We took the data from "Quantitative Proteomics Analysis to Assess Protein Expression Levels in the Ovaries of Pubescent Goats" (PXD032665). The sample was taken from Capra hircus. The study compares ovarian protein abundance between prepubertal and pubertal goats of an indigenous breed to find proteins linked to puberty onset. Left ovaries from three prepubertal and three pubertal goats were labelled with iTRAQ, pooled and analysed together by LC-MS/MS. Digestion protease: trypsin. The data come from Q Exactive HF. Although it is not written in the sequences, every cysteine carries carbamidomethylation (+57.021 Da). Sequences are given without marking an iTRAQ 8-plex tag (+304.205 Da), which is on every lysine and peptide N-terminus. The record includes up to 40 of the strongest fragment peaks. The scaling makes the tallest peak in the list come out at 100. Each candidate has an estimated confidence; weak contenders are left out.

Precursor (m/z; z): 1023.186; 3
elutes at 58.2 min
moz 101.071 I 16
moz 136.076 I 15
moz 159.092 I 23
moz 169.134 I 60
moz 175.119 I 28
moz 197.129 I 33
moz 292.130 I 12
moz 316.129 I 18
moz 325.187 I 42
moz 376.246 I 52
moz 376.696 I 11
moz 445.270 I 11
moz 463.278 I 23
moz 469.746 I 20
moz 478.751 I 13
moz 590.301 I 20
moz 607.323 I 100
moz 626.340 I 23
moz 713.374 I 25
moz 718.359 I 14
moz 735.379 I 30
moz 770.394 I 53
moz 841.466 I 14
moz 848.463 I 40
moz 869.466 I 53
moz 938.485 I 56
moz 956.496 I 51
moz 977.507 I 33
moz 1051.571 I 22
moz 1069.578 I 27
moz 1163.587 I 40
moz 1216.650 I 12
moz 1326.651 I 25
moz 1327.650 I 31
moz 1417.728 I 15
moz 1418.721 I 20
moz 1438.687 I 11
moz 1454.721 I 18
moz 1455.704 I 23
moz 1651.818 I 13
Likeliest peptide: ASYSGVSLFSNPVQYWEIQPSTFR - 99%
Formula: C135[13C]7H207N34[15N]O41; Monoisotopic mass: 3066.5394 Da; Explained intensity: 92%; Bond coverage: 18 of 23; Organism: Capra hircus; Observed mass: 3066.536 Da
Explained peaks:
moz 101.071 I 16 ion imm(Q)
moz 136.076 I 15 ion imm(Y)
moz 159.092 I 23 ion imm(W)
moz 169.134 I 60 ion PV-CO internal
moz 175.119 I 28 ion y1
moz 197.129 I 33 ion PV internal
moz 292.130 I 12 ion QY internal
moz 316.129 I 18 ion WE internal
moz 325.187 I 42 ion PVQ internal
moz 376.246 I 52 ion b1
moz 376.696 I 11 ion ?
moz 445.270 I 11 ion b2-H2O
moz 463.278 I 23 ion b2
moz 469.746 I 20 ion ?
moz 478.751 I 13 ion ?
moz 590.301 I 20 ion y5-NH3
moz 607.323 I 100 ion y5
moz 626.340 I 23 ion b3
moz 713.374 I 25 ion b4
moz 718.359 I 14 ion y6-NH3
moz 735.379 I 30 ion y6
moz 770.394 I 53 ion b5
moz 841.466 I 14 ion a6
moz 848.463 I 40 ion y7
moz 869.466 I 53 ion b6
moz 938.485 I 56 ion b7-H2O
moz 956.496 I 51 ion b7
moz 977.507 I 33 ion y8
moz 1051.571 I 22 ion b8-H2O
moz 1069.578 I 27 ion b8
moz 1163.587 I 40 ion y9
moz 1216.650 I 12 ion b9
moz 1326.651 I 25 ion y10
moz 1327.650 I 31 ion y10 13C
moz 1417.728 I 15 ion b11
moz 1418.721 I 20 ion b11 13C
moz 1438.687 I 11 ion ?
moz 1454.721 I 18 ion y11
moz 1455.704 I 23 ion ?
moz 1651.818 I 13 ion ?